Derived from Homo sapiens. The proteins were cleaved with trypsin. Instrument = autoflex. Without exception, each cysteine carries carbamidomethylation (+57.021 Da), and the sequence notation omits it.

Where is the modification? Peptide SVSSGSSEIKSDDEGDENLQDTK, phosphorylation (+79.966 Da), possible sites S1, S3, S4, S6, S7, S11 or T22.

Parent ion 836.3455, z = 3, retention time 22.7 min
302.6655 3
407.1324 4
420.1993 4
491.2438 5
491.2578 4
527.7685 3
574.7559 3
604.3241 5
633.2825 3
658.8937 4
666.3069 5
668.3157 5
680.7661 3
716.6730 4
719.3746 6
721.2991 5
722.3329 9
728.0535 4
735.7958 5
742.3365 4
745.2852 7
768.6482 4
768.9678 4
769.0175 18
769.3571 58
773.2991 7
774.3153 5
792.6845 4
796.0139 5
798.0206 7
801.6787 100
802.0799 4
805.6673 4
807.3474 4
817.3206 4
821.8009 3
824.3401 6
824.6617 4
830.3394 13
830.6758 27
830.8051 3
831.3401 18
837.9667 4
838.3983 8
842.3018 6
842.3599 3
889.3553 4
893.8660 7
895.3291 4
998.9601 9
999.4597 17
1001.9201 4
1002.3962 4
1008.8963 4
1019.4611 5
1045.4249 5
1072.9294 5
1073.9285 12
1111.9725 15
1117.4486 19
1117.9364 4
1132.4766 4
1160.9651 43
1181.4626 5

S11 accounts for b8 at 721.2991 and y15^2 at 893.8660, which S7 cannot do. The ions b8 at 721.2991, y15^2 at 893.8660 and y17^2 at 1001.9201 fit S11 and not S6. Localization to S11 is in line with b8 at 721.2991, y15^2 at 893.8660 and y19^2 at 1073.9285; localization to S4 is not. The modification is on S11: SVSSGSSEIKS(+79.97)DDEGDENLQDTK.

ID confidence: probable, 95%
Marked peaks:
y5^2 302.6655
y4 491.2438
y10^2 574.7559
y5 604.3241
y12-H2O^2 680.7661
b8 721.2991
b15^2 773.2991
y21^3 774.3153
b16-H2O^2 821.8009
parent-H2O^3 830.3394
parent-NH3^3 830.6758
b16^2 830.8051
y15^2 893.8660
b17^2 895.3291
y17^2 1001.9201
b19^2 1008.8963
y9 1019.4611
y18^2 1045.4249
b20^2 1072.9294
y19^2 1073.9285
y21-H3PO4^2 1111.9725
y20^2 1117.4486
y21^2 1160.9651